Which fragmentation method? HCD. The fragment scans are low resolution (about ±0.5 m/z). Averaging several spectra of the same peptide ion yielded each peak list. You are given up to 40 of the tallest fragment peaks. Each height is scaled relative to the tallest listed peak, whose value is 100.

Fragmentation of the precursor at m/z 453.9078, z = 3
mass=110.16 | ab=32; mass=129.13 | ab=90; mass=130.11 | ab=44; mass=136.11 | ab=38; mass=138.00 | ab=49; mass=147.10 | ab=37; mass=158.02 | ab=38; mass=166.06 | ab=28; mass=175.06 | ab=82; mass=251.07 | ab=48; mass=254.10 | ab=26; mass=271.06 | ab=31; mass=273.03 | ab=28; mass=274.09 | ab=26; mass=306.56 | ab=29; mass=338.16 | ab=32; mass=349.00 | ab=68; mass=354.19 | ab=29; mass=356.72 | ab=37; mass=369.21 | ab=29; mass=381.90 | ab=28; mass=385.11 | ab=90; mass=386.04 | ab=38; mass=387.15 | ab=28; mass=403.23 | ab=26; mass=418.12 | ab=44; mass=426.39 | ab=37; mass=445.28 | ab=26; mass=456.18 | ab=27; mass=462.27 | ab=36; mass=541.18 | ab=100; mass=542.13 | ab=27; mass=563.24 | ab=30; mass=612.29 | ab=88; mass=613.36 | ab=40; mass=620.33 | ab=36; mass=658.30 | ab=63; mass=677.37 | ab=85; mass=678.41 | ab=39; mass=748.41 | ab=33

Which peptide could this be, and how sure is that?
1. RGGNVGAAGGTLSSR	99%

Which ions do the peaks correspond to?
541.18 is b6, 129.13 is a1, 385.11 is b4, 612.29 is b7, 677.37 is y7, 175.06 is y1, 349.00 is y3, 613.36 is b7 M+1, 678.41 is y7 M+1, 136.11 is b3 2+, 462.27 is y4, 620.33 is y6, 748.41 is y8, 271.06 is b3 or b6 2+, 563.24 is y5, 306.56 is b7 2+, 456.18 is a5, 542.13 is b6 M+1, 254.10 is b3-NH3, 445.28 is y4-NH3

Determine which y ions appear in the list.
y1, y3, y4, y5, y6, y7 and y8.

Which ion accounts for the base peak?
The signal at m/z 541.18 corresponds to b6, namely the first 6 residues (RGGNVG), charge 1+.